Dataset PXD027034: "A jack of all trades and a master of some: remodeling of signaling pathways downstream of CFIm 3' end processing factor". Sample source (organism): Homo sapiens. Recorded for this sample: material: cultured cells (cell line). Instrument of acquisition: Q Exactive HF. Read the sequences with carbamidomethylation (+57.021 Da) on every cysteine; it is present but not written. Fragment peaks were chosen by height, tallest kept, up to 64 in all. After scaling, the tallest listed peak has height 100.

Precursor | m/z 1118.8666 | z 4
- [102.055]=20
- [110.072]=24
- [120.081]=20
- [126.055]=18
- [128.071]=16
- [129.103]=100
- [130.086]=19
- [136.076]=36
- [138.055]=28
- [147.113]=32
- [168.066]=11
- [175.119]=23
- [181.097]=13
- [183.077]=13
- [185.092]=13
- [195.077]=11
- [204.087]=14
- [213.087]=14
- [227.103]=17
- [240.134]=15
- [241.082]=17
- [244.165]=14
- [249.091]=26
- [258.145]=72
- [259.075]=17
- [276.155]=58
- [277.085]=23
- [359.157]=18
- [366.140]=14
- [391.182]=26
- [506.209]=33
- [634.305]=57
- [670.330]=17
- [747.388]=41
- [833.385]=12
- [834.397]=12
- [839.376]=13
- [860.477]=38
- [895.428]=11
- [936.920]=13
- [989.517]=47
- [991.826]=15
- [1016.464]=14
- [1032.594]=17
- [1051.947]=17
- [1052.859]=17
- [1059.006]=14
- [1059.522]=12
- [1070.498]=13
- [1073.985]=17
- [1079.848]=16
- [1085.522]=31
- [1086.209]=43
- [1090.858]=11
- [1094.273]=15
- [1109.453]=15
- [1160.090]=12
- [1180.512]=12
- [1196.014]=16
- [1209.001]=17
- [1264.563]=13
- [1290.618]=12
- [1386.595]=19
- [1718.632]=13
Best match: unknown
Measured neutral mass: 4471.437 Da